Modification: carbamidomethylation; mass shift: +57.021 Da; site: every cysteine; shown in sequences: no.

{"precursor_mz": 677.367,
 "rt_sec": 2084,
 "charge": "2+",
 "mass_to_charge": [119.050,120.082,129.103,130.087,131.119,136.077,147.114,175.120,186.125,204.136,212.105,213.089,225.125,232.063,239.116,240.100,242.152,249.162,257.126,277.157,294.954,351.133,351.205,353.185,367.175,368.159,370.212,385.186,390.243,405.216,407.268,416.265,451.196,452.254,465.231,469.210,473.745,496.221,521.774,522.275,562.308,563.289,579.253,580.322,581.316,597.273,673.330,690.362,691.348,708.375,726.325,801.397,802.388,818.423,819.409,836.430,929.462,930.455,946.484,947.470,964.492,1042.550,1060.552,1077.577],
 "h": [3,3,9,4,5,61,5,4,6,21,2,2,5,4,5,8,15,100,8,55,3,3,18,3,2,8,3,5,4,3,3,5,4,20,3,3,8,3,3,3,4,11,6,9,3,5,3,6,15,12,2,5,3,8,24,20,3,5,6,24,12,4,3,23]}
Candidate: LYLQQQQTFGK
Posterior probability: 0.99
Modified residues: none
Formula: C62H96N16O18
Calculated monoisotopic mass: 1352.7089 Da
Protein: Docking protein 2 (DOK2, O60496)
Neutral mass: 1352.719 Da
Fragment annotation: 120.082 [immonium F] | 129.103 [y1-H2O] | 130.087 [y1-NH3] | 136.077 [immonium Y] | 147.114 [y1] | 186.125 [y2-H2O] | 204.136 [y2] | 242.152 [internal LQ] | 249.162 [a2] | 257.126 [internal QQ] | 277.157 [b2] | 351.205 [y3] | 370.212 [internal LQQ] | 385.186 [internal QQQ] | 390.243 [b3] | 405.216 [internal YLQ] | 452.254 [y4] | 473.745 [y8-H2O++] | 562.308 [y5-H2O] | 563.289 [y5-NH3] | 690.362 [y6-H2O] | 691.348 [y6-NH3] | 708.375 [y6] | 818.423 [y7-H2O] | 819.409 [y7-NH3] | 836.430 [y7] | 946.484 [y8-H2O] | 947.470 [y8-NH3] | 964.492 [y8] | 1060.552 [y9-NH3] | 1077.577 [y9]

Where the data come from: Taxonomy: Homo sapiens. Peptide fragmentation: HCD.